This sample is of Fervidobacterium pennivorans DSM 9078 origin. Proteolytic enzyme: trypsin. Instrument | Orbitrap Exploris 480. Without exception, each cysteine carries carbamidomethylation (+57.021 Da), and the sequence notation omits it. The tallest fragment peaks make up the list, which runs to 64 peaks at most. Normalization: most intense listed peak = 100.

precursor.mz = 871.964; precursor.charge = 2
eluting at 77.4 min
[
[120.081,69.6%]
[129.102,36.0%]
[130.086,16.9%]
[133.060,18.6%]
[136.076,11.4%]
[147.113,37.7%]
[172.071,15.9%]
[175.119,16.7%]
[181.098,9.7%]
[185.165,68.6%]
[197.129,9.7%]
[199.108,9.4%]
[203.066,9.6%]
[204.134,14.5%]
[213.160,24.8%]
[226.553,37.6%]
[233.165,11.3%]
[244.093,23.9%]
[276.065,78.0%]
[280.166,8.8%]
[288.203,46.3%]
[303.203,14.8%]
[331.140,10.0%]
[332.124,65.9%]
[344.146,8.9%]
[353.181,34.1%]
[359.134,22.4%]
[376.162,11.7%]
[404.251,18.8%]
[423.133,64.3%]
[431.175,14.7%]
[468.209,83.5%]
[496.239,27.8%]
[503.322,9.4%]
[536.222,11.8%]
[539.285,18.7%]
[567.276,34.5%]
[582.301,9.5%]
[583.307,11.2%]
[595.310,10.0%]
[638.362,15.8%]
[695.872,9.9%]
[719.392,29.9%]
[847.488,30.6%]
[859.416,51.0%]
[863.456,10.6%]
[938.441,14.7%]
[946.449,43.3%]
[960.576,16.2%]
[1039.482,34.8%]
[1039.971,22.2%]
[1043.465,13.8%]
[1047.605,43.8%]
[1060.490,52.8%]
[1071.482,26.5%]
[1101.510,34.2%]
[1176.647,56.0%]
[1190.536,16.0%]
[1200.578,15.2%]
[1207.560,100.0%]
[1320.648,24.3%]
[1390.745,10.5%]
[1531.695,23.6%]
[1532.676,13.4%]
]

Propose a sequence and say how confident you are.
[Gln->pyro-Glu]-QIQDVESLKSEVTGVK
Match confidence: 0.99

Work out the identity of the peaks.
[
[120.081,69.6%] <?>
[129.102,36.0%] <y(1)-H2O>
[130.086,16.9%] <y(1)-NH3>
[133.060,18.6%] <?>
[136.076,11.4%] <?>
[147.113,37.7%] <y(1)>
[172.071,15.9%] <?>
[175.119,16.7%] <?>
[181.098,9.7%] <?>
[185.165,68.6%] <?>
[197.129,9.7%] <a(2)>
[199.108,9.4%] <?>
[203.066,9.6%] <?>
[204.134,14.5%] <?>
[213.160,24.8%] <?>
[226.553,37.6%] <?>
[233.165,11.3%] <?>
[244.093,23.9%] <?>
[276.065,78.0%] <?>
[280.166,8.8%] <?>
[288.203,46.3%] <?>
[303.203,14.8%] <y(3)>
[331.140,10.0%] <?>
[332.124,65.9%] <?>
[344.146,8.9%] <int. DVE>
[353.181,34.1%] <b(3)>
[359.134,22.4%] <?>
[376.162,11.7%] <?>
[404.251,18.8%] <y(4)>
[423.133,64.3%] <?>
[431.175,14.7%] <int. DVES>
[468.209,83.5%] <b(4)>
[496.239,27.8%] <?>
[503.322,9.4%] <y(5)>
[536.222,11.8%] <?>
[539.285,18.7%] <a(5)>
[567.276,34.5%] <b(5)>
[582.301,9.5%] <?>
[583.307,11.2%] <?>
[595.310,10.0%] <?>
[638.362,15.8%] <y(12)++>
[695.872,9.9%] <y(13)++>
[719.392,29.9%] <y(7)>
[847.488,30.6%] <y(8)>
[859.416,51.0%] <?>
[863.456,10.6%] <precursor-NH3++>
[938.441,14.7%] <?>
[946.449,43.3%] <?>
[960.576,16.2%] <y(9)>
[1039.482,34.8%] <?>
[1039.971,22.2%] <?>
[1043.465,13.8%] <?>
[1047.605,43.8%] <y(10)>
[1060.490,52.8%] <?>
[1071.482,26.5%] <?>
[1101.510,34.2%] <?>
[1176.647,56.0%] <y(11)>
[1190.536,16.0%] <?>
[1200.578,15.2%] <?>
[1207.560,100.0%] <?>
[1320.648,24.3%] <?>
[1390.745,10.5%] <y(13)>
[1531.695,23.6%] <?>
[1532.676,13.4%] <?>
]
Apparently also in the isolation window: DCFIFNSPTEEDIR (2+, m/z 871.89): y(1) 175.119, b(2) 276.065, y(2) 288.203, b(3) 423.133, y(7) 859.416, y(8) 946.449, y(9) 1060.490, y(10) 1207.560, y(11) 1320.648